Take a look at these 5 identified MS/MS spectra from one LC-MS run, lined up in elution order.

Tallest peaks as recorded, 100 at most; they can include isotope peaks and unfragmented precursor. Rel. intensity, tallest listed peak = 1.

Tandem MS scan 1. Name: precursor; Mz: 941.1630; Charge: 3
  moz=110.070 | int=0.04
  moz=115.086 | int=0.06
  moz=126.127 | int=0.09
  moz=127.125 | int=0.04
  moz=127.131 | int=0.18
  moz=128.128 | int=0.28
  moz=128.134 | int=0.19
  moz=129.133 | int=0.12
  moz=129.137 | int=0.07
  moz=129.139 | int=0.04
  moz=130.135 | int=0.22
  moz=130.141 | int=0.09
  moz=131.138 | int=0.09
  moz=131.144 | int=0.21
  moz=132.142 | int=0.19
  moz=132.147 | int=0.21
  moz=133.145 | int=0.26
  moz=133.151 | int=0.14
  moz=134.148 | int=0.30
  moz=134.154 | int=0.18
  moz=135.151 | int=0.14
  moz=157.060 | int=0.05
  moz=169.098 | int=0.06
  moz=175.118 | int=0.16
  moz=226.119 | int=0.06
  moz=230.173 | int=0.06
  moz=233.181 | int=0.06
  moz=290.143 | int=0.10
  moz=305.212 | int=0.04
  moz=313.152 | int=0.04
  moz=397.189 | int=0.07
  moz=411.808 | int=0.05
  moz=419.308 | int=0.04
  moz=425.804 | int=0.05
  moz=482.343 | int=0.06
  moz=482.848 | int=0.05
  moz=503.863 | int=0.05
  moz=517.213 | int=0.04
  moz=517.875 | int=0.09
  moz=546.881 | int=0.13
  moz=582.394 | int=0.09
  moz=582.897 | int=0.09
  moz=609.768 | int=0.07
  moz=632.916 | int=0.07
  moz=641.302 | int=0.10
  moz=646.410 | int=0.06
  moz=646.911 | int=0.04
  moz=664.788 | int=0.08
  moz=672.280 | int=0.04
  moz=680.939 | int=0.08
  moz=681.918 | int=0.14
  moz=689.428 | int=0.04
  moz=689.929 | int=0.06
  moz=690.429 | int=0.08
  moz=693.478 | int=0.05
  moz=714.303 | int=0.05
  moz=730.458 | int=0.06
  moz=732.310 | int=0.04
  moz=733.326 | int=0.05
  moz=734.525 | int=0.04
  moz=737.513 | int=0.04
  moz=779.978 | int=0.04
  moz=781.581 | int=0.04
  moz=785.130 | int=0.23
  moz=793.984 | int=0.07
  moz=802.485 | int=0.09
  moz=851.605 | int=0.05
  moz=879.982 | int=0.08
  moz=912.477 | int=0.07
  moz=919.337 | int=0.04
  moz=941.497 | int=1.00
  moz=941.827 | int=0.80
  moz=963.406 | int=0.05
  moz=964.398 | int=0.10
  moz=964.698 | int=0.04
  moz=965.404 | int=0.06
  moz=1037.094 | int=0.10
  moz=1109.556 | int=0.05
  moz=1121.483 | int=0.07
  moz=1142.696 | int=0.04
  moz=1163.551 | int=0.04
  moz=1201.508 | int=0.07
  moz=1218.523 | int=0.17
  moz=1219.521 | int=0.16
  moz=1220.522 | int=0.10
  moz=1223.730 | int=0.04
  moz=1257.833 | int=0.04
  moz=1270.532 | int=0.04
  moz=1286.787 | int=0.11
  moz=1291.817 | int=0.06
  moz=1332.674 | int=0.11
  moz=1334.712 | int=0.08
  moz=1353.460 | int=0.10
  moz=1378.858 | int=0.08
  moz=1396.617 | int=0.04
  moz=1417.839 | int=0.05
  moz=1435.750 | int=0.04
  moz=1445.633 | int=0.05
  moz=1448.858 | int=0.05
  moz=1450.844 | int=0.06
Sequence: (tmtpro)-K(tmtpro)LIAGAESPQPASGSSPSEEDR
Match confidence: confident, 99%
Modifications: a TMTpro tag on the N-terminus and a TMTpro tag on K1; Matched intensity: 50%; Cleavages seen: 11 of 21; Protein match: Protein kinase C epsilon type (PRKCE, Q02156); Protein positions: 322-343
Assignments:
tag reporter: 134.15
tag reporter: 128.13
tag reporter: 133.15
tag reporter: 130.14
tag reporter: 132.15
tag reporter: 131.14
tag reporter: 128.13
tag reporter: 132.14
tag reporter: 127.13
tag reporter: 134.15
y12: 1218.52
y1: 175.12
y12 M+1: 1219.52
tag reporter: 133.15
tag reporter: 135.15
tag reporter: 129.13
y12 M+2: 1220.52
b16-NH3^2: 1037.09
y2: 290.14
tag reporter: 130.14
tag reporter: 131.14
b10^2: 802.49
tag reporter: 126.13
b8^2 M+1: 690.43
y13-H2O^2: 664.79
b8: 1378.86
b10-NH3^2: 793.98
y12^2: 609.77
y11: 1121.48
tag reporter: 129.14
y12-NH3: 1201.51
b3^2: 482.34
b7: 1291.82
b8^2: 689.93
b7^2: 646.41
y9: 963.41
y6-H2O: 714.30
b2^2: 425.80
b3^2 M+1: 482.85
internal-SPQ: 313.15
cleaved tag: 305.21
b1: 737.51
tag reporter: 127.13
b7^2 M+1: 646.91
tag reporter: 129.14
y10-NH3^2: 517.21
y6: 732.31

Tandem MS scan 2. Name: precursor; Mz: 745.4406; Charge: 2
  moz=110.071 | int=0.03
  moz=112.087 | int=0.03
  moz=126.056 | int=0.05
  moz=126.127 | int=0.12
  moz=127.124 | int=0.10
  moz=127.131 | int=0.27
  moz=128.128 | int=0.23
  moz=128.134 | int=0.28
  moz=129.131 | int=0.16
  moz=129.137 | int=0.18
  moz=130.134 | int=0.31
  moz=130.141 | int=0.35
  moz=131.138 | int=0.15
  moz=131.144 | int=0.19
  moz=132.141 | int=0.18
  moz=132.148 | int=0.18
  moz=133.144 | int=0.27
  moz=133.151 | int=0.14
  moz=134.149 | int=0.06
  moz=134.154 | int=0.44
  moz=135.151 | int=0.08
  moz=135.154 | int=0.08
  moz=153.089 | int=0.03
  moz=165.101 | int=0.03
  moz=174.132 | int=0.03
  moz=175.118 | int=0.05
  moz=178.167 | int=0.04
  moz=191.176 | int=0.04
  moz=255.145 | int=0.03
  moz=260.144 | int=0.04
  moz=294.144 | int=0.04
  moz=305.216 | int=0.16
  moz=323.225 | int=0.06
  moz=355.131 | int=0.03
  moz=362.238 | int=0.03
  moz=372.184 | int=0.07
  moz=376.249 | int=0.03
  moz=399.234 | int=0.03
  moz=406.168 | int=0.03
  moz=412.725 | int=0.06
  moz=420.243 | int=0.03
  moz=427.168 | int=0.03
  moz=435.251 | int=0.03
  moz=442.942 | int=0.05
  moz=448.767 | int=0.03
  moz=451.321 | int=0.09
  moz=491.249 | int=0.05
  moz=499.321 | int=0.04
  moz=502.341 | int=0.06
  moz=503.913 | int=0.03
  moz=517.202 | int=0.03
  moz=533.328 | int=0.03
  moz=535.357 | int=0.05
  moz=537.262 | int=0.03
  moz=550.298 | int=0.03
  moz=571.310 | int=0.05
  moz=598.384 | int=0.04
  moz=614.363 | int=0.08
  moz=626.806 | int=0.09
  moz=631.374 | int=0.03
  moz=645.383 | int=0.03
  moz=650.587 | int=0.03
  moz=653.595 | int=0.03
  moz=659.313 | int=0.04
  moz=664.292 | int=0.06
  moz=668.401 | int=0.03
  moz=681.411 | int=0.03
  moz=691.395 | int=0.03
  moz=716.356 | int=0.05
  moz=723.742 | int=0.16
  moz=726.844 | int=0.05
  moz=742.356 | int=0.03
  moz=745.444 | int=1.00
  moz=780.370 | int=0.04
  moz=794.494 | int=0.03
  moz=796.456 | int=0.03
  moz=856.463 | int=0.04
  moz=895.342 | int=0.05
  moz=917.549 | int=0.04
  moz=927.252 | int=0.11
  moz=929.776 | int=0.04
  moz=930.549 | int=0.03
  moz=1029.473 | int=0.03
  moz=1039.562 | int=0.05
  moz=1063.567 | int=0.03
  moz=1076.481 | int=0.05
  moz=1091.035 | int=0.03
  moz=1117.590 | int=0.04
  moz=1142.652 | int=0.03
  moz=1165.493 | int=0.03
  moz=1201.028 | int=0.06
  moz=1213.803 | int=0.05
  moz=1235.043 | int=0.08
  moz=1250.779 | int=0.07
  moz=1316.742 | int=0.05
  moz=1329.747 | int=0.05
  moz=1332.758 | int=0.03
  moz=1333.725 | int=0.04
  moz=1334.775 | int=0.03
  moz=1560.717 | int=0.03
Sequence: (tmtpro)-LDYLETK(tmtpro)
Match confidence: fairly confident, 90%
Modifications: a TMTpro tag on the N-terminus and a TMTpro tag on K7; Matched intensity: 62%; Cleavages seen: 4 of 6; Protein match: Protocadherin Fat 1 (FAT1, Q14517); Protein positions: 210-216
Assignments:
p^2: 745.44
tag reporter: 134.15
tag reporter: 130.14
tag reporter: 130.13
tag reporter: 128.13
tag reporter: 133.14
tag reporter: 127.13
tag reporter: 128.13
tag reporter: 131.14
tag reporter: 132.14
tag reporter: 132.15
tag reporter: 129.14
tag reporter: 129.13
cleaved tag: 305.22
tag reporter: 131.14
tag reporter: 133.15
tag reporter: 126.13
tag reporter: 127.12
y1: 451.32
tag reporter: 135.15
tag reporter: 135.15
tag reporter: 134.15
b6: 1039.56
a3: 668.40
b2: 533.33
y3: 681.41
y4: 794.49

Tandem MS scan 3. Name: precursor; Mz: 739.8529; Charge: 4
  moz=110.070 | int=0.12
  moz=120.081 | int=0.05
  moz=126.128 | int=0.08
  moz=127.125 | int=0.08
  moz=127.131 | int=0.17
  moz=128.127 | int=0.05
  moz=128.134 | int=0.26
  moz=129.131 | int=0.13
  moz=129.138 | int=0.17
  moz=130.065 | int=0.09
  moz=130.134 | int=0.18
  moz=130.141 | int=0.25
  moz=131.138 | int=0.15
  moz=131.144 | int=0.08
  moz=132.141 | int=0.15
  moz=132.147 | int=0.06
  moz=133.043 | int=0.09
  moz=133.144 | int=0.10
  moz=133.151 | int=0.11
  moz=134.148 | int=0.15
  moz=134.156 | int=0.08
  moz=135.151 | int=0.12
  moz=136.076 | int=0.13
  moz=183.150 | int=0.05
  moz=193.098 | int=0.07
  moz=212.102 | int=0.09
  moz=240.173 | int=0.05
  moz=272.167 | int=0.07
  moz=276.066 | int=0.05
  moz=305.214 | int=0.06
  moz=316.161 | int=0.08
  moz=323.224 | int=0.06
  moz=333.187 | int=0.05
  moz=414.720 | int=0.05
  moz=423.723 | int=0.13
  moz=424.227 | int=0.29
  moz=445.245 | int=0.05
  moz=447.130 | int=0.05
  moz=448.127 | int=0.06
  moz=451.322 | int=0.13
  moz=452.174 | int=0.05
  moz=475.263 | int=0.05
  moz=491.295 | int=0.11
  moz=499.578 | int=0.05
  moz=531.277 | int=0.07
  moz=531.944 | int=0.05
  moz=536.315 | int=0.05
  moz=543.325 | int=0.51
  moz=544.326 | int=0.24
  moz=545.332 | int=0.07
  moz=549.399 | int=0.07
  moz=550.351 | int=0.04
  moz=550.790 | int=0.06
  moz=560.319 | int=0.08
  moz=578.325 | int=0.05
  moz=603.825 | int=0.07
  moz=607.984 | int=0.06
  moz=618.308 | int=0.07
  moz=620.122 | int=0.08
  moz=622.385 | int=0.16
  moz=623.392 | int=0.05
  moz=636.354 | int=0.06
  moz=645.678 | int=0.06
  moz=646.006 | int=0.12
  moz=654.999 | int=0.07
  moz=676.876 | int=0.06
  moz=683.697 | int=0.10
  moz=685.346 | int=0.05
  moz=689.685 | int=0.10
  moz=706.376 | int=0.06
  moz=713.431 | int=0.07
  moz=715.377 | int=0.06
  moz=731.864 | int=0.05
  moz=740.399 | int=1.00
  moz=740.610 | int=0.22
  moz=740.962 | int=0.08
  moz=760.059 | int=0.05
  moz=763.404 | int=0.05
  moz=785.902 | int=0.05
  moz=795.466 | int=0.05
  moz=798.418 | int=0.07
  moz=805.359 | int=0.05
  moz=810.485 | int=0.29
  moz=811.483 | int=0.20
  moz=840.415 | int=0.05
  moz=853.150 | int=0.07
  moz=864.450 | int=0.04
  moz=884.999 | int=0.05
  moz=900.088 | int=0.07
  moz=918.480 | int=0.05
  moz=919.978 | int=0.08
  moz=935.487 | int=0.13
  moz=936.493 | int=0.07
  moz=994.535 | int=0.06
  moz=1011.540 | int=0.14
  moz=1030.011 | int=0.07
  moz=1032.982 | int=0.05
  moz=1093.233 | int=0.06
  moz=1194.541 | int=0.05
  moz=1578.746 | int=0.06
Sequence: (tmtpro)-WSGQTAIC(cam)DNGAGYC(cam)SNPGIPIGTR
Match confidence: fairly confident, 90%
Modifications: a TMTpro tag on the N-terminus, carbamidomethylation on C8 and carbamidomethylation on C15; Matched intensity: 50%; Cleavages seen: 11 of 24; Protein match: Complement factor B (CFB, P00751); Protein positions: 151-175
Assignments:
y5: 543.33
y8: 810.49
tag reporter: 128.13
tag reporter: 130.14
y5 M+1: 544.33
y8 M+1: 811.48
tag reporter: 130.13
tag reporter: 127.13
tag reporter: 129.14
tag reporter: 132.14
tag reporter: 131.14
tag reporter: 134.15
y10: 1011.54
b6: 935.49
tag reporter: 129.13
immonium Y: 136.08
tag reporter: 135.15
b1: 491.30
tag reporter: 133.15
tag reporter: 133.14
immonium C(cam): 133.04
b2-H2O: 560.32
y3-NH3: 316.16
tag reporter: 126.13
tag reporter: 134.16
tag reporter: 131.14
tag reporter: 127.13
y7: 713.43
b6 M+1: 936.49
y5 M+2: 545.33
y5^2: 272.17
tag reporter: 132.15
cleaved tag: 305.21
y10-NH3: 994.54
y14^2: 731.86
b6-NH3: 918.48
internal-C(cam)DNG: 447.13
b4: 763.40
tag reporter: 128.13
b2: 578.33
y3: 333.19
b5: 864.45

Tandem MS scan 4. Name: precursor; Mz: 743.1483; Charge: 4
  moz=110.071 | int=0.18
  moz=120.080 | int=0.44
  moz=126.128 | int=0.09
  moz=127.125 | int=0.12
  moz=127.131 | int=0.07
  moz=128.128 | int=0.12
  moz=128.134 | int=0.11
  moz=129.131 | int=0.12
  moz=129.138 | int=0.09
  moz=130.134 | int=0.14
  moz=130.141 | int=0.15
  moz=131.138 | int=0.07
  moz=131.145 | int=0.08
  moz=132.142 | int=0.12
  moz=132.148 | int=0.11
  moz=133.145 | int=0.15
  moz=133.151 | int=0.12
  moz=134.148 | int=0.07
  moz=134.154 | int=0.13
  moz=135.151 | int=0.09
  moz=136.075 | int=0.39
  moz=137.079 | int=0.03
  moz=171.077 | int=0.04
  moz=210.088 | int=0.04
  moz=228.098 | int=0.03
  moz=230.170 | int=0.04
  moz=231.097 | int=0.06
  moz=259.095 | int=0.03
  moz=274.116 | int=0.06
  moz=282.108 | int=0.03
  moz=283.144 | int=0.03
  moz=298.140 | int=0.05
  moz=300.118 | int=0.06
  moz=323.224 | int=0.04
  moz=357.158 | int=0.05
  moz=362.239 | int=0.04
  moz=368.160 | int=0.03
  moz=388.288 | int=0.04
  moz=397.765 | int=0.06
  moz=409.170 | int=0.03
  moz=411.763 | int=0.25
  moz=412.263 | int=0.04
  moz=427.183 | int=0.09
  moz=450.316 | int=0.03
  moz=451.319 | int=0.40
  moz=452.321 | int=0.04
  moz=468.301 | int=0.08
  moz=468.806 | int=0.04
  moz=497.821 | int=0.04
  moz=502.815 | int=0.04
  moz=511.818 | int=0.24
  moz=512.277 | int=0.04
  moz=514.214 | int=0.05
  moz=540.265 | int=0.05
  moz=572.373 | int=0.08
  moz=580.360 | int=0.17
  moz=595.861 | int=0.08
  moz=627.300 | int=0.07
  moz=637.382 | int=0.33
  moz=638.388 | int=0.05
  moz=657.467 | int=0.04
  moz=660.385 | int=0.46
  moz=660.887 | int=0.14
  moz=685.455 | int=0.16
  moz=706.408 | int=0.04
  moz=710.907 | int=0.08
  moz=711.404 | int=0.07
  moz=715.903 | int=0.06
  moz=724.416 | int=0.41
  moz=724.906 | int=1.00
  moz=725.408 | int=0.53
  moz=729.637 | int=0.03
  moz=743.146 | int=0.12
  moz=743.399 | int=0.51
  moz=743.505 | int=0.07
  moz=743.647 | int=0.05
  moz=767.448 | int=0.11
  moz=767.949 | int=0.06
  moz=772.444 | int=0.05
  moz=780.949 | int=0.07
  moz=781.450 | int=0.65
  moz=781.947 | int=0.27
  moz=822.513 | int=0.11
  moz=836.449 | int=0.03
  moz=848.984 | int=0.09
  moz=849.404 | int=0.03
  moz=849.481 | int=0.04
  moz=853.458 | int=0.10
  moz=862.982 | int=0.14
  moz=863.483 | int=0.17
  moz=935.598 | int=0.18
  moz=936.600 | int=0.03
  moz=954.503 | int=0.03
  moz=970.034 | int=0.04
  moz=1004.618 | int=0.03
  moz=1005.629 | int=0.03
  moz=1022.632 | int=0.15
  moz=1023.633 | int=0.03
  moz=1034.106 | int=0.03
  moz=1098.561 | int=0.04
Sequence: (tmtpro)-GPLLHISPAEELYFGSTESGEK(tmtpro)
Match confidence: confident, 99%
Modifications: a TMTpro tag on the N-terminus and a TMTpro tag on K22; Matched intensity: 82%; Cleavages seen: 18 of 21; Protein match: Motile sperm domain-containing protein 2 (MOSPD2, Q8NHP6); Protein positions: 325-346
Assignments:
b11^2: 724.91
b12^2: 781.45
b11^2 M+1: 725.41
b10^2: 660.39
immonium F: 120.08
y4: 724.42
y1: 451.32
immonium Y: 136.08
y3: 637.38
b12^2 M+1: 781.95
b5^2: 411.76
b7^2: 511.82
b6: 935.60
immonium H: 110.07
y2: 580.36
b13^2 M+1: 863.48
b4: 685.46
b7: 1022.63
tag reporter: 130.14
tag reporter: 133.15
tag reporter: 130.13
b10^2 M+1: 660.89
b13^2: 862.98
tag reporter: 134.15
tag reporter: 129.13
tag reporter: 133.15
p^4: 743.15
tag reporter: 127.13
tag reporter: 128.13
tag reporter: 132.14
tag reporter: 128.13
tag reporter: 132.15
b5: 822.51
y5: 853.46
internal-PAEE: 427.18
tag reporter: 135.15
tag reporter: 129.14
tag reporter: 126.13
b9^2: 595.86
tag reporter: 131.15
b6^2: 468.30
b3: 572.37
tag reporter: 134.15
tag reporter: 131.14
tag reporter: 127.13
b11-H2O^2: 715.90
internal-TE: 231.10
internal-PAEEL: 540.27
internal-PAE: 298.14
y3 M+1: 638.39
b12-H2O^2: 772.44
b6^2 M+1: 468.81
y8: 1098.56
y4-H2O: 706.41
b7-H2O^2: 502.82
y1 M+1: 452.32
b1: 362.24
b5^2 M+1: 412.26
b7-H2O M+1: 1005.63
b6 M+1: 936.60
y6: 954.50
b7 M+1: 1023.63
b7-H2O: 1004.62
immonium Y M+1: 137.08
internal-YFG: 368.16

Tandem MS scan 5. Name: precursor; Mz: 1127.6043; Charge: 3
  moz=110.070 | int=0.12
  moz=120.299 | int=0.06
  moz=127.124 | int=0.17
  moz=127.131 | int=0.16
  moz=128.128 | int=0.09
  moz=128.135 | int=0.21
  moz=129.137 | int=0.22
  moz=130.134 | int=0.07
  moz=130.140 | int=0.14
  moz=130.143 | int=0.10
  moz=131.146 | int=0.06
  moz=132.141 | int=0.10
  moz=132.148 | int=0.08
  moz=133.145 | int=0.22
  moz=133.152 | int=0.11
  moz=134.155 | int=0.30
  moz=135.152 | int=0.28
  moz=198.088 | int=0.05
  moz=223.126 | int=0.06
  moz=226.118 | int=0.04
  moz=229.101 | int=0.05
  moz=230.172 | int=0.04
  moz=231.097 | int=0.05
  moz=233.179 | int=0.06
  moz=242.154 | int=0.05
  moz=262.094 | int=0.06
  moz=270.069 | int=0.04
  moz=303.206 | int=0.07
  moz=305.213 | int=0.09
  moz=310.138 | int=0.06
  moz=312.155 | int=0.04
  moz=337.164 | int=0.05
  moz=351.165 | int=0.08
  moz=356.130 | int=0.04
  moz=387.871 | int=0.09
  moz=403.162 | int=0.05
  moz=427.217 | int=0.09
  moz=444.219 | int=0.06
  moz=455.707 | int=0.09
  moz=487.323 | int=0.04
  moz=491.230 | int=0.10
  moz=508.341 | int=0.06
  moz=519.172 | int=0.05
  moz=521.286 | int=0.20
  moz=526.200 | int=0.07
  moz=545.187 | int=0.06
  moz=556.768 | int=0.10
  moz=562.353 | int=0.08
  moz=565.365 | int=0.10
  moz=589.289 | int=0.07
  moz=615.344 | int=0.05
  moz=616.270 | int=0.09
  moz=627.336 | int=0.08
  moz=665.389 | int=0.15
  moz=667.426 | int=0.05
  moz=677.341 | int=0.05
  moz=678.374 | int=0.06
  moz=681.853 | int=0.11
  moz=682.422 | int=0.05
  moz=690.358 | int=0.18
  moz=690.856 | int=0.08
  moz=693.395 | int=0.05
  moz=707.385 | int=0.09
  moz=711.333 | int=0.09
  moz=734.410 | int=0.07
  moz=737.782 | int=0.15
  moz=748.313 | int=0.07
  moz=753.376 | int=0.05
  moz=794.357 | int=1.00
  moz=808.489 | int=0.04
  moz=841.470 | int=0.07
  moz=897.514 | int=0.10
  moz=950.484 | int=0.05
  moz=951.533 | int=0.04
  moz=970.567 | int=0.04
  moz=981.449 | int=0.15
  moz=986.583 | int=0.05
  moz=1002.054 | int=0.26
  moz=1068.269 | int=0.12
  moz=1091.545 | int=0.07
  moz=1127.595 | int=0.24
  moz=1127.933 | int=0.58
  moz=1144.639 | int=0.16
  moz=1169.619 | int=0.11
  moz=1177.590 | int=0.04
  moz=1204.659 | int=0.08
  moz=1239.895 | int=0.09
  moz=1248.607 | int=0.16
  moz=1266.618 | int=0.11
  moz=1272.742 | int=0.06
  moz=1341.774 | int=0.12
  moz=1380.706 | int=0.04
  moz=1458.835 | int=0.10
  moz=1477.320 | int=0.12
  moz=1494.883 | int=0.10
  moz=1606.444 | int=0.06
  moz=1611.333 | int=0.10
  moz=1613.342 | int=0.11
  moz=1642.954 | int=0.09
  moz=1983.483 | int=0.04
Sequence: (tmtpro)-SEMEEALTAITEELAVSMK(tmtpro)EEK(tmtpro)
Match confidence: fairly confident, 90%
Modifications: a TMTpro tag on the N-terminus, a TMTpro tag on K19 and a TMTpro tag on K22; Matched intensity: 40%; Cleavages seen: 6 of 21; Protein match: Neurofilament medium polypeptide (NEFM, P07197); Protein positions: 467-488
Assignments:
p^3 M+1: 1127.93
tag reporter: 134.16
tag reporter: 135.15
p^3: 1127.60
tag reporter: 133.15
tag reporter: 129.14
tag reporter: 128.14
b2: 521.29
tag reporter: 127.12
tag reporter: 127.13
b9-H2O: 1248.61
b6: 981.45
tag reporter: 130.14
y6-H2O: 1341.77
b9: 1266.62
tag reporter: 133.15
tag reporter: 132.14
tag reporter: 130.14
y7: 1458.84
cleaved tag: 305.21
tag reporter: 128.13
y9: 1642.95
tag reporter: 132.15
y2-H2O: 562.35
tag reporter: 130.13
y5: 1272.74
tag reporter: 131.15

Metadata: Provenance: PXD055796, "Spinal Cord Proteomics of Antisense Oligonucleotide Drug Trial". Sample organism: Homo sapiens. Experimental condition: run type: fraction series; material: spinal cord tissue; extract: high-pH reversed-phase peptide fraction; fraction: 87. Cleaved with trypsin. Precursors were fragmented using HCD; instrument: Orbitrap Astral.